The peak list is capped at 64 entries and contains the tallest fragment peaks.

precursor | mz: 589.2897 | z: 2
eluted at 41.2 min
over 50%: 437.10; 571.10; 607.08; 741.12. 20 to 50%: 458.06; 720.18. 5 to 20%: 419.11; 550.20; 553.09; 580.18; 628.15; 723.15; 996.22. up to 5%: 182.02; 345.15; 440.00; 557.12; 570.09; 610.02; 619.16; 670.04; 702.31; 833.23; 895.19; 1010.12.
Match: GGDDILGLPGTY
Confidence: 0.99
Modified residues: none | Mass error: -1.2 ppm | Share of listed intensity explained: 97% | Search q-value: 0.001 | Precursor neutral mass: 1176.565 Da | Termini: one end was not made by the enzyme | Stretches of unproven order: G1-I5, P9-T11
Peak identities: {"y1+ +Y": 182.02, "y4+ +PGT": 437.10, "y5+ +L": 550.20, "y6+ +G": 607.08, "y7+ +L": 720.18, "b5+": 458.06, "b6+ +L": 571.10, "b7+ +G": 628.15, "b8+ +L": 741.12, "b11+ +PGT": 996.22, "y4-H2O+": 419.11, "b5-H2O+": 440.00, "b6-H2O+": 553.09, "b7-H2O+": 610.02, "b8-H2O+": 723.15, "parent-H2O++": 580.18}

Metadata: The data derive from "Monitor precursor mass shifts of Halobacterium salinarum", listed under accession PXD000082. The study covers Halobacterium salinarum and Homo sapiens. Sample conditions: strain: NRC-1; material: gas vesicle-depleted cell lysate; medium: complex Halobacterium medium with trace metals (CM+). Proteins were digested with trypsin. The peptide ions were fragmented by CID; the mass spectrometer was LTQ Orbitrap. Fragment tolerance: 0.5 m/z.